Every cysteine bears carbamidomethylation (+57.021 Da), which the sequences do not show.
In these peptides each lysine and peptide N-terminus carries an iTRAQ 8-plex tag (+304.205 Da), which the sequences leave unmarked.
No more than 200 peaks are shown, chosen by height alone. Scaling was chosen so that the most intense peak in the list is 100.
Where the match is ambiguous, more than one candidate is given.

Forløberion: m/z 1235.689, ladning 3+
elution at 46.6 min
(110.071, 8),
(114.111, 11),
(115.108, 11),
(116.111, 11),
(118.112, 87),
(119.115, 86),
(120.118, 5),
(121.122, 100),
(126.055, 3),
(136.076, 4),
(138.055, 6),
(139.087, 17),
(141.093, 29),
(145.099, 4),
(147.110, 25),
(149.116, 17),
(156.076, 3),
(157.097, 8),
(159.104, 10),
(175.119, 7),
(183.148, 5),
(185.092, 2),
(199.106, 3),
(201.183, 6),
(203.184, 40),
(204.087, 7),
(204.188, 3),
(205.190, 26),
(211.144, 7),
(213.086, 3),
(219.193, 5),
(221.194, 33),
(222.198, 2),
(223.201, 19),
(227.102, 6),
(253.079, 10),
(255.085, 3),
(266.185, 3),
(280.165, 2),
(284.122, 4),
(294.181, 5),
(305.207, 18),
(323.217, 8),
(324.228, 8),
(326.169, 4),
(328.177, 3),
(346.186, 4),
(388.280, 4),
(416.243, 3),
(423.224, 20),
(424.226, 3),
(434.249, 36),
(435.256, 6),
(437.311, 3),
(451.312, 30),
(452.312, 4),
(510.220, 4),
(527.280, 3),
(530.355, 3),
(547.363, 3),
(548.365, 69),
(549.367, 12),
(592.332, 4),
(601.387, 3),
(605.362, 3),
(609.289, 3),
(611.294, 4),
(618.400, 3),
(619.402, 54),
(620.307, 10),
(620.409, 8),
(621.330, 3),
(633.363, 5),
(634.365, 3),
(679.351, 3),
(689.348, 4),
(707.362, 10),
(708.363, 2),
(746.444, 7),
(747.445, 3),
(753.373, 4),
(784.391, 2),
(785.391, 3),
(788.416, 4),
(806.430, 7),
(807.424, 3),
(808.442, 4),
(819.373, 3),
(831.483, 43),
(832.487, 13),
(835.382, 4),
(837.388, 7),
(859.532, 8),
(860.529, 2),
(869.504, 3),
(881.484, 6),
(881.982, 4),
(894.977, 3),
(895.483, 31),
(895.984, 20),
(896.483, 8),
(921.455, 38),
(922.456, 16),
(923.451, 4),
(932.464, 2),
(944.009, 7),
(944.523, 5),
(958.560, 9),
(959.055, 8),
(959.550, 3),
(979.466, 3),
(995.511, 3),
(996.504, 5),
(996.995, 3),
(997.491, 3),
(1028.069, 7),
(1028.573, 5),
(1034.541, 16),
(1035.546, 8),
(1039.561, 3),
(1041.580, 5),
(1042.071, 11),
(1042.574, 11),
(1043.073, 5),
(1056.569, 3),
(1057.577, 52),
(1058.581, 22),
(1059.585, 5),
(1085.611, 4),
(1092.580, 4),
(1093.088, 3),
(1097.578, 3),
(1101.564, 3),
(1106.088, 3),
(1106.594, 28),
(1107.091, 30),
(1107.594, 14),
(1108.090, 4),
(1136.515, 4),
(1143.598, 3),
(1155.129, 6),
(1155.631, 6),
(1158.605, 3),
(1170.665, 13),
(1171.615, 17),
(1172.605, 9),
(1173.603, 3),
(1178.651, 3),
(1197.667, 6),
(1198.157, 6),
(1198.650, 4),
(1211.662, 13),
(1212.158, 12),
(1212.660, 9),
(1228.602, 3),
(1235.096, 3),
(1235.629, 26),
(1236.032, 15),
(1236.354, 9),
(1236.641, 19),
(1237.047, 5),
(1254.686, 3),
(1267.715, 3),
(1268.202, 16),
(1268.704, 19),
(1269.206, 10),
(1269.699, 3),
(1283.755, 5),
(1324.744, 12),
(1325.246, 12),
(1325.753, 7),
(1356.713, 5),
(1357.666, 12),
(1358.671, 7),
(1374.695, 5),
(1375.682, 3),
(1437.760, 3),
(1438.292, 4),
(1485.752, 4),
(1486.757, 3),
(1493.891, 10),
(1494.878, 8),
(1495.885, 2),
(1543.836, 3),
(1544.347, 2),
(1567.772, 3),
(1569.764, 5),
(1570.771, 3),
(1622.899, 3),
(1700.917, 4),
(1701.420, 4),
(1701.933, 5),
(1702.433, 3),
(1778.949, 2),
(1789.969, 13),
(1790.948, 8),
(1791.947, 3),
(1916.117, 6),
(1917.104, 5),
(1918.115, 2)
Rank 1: EWSVDIHGEKPPVEPIILPEPDAPK, probability 0.99
Elemental formula: C150[13C]21H270N39[15N]3O48 | Bonds covered: 19 of 24 | Source protein: Sphingomyelin phosphodiesterase (C7M84_010763, A0A423T323) | Residues: 168-192 | Neutral mass: 3704.045 Da
Fragment assignments: 110.071 = immonium H, 114.111 = reporter, 115.108 = reporter, 116.111 = reporter, 118.112 = reporter, 119.115 = reporter, 120.118 = reporter, 121.122 = reporter, 183.148 = int. PI-CO, 185.092 = int. PD-CO, 199.106 = int. EP-CO, 211.144 = int. PI, 213.086 = int. PD, 227.102 = int. EP, 284.122 = int. PDA, 294.181 = int. PPV, 324.228 = int. PII, 326.169 = int. PVE, 416.243 = y5²⁺, 423.224 = int. PPVE, 424.226 = int. PPVE 13C, 434.249 = b1, 435.256 = b1 13C, 437.311 = int. PIIL, 451.312 = y1, 452.312 = y1 13C, 510.220 = int. PEPDA, 530.355 = y2-H2O, 548.365 = y2, 549.367 = y2 13C, 592.332 = a2, 619.402 = y3, 620.409 = y3 13C, 633.363 = y9-H2O²⁺, 689.348 = b3-H2O, 707.362 = b3, 708.363 = b3 13C, 788.416 = b4-H2O, 806.430 = b4, 831.483 = y5, 832.487 = y5 13C, 895.483 = b10²⁺, 895.984 = b10²⁺ 13C, 896.483 = b10²⁺ 13C2, 921.455 = b5, 922.456 = b5 13C, 944.009 = b11²⁺, 958.560 = y15²⁺, 959.055 = y15²⁺ 13C, 959.550 = y15²⁺ 13C2, 1034.541 = b6, 1035.546 = b6 13C, 1039.561 = y7-H2O, 1042.071 = b13²⁺, 1042.574 = b13²⁺ 13C, 1043.073 = b13²⁺ 13C2, 1057.577 = y7, 1058.581 = y7 13C, 1059.585 = y7 13C2, 1097.578 = b14-H2O²⁺, 1106.594 = b14²⁺, 1107.091 = b14²⁺ 13C, 1107.594 = b14²⁺ 13C2, 1108.090 = b14²⁺ 13C3, 1143.598 = a7, 1155.129 = b15²⁺, 1155.631 = b15²⁺ 13C, 1170.665 = y8, 1171.615 = b7, 1211.662 = b16²⁺, 1212.158 = b16²⁺ 13C, 1212.660 = b16²⁺ 13C2, 1267.715 = y18²⁺, 1268.202 = b17²⁺, 1268.704 = b17²⁺ 13C, 1269.206 = b17²⁺ 13C2, 1269.699 = b17²⁺ 13C3, 1283.755 = y9, 1324.744 = b18²⁺, 1325.246 = b18²⁺ 13C, 1325.753 = b18²⁺ 13C2, 1357.666 = b9, 1358.671 = b9 13C, 1493.891 = y11, 1543.836 = b22²⁺, 1544.347 = b22²⁺ 13C, 1789.969 = b10, 1916.117 = y15, 1917.104 = y15 13C, 1918.115 = y15 13C2

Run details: In terms of species, the sample is from Penaeus vannamei. Experimental condition: material: hepatopancreas; treatment: white spot syndrome virus infection; time: 12 h post infection. Proteolytic enzyme: trypsin. Instrument of acquisition: Q Exactive HF.